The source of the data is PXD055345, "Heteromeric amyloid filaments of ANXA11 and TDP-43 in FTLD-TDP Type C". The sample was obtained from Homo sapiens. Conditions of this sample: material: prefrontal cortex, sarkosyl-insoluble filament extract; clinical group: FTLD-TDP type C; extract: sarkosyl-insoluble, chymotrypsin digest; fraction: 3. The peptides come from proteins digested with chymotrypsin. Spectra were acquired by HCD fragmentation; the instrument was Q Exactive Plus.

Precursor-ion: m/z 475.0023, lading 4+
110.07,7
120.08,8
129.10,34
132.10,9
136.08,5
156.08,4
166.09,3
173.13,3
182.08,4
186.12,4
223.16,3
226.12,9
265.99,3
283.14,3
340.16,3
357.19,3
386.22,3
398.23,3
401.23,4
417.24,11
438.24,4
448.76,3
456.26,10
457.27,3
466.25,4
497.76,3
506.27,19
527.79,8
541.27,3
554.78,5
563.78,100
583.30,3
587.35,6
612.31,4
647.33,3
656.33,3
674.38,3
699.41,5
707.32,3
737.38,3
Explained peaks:
| m/z | ion |
|---|---|
| 563.78 | b10++ |
| 506.27 | b9++ |
| 132.10 | y1 |
| 587.35 | y6 |
| 554.78 | b10-H2O++ |
| 612.31 | b11++ |
| 186.12 | b3++ |
| 448.76 | b8++ |
| 357.19 | int. GGNK |
| 674.38 | y7 |
| 398.23 | b7++ |
| 497.76 | b9-NH3++ |
| 541.27 | int. PSGGNK |
| 386.22 | y8++ |
First choice: RITRPGNTDDPSGGNKVL
Conf.: highly likely
Modifications: none
Mass error: -0.7 ppm
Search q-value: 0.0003
Source protein: Heterogeneous nuclear ribonucleoprotein L-like (HNRNPLL, Q8WVV9)
Position in protein: 152-169
Organism: Homo sapiens
Termini: one end was not made by the enzyme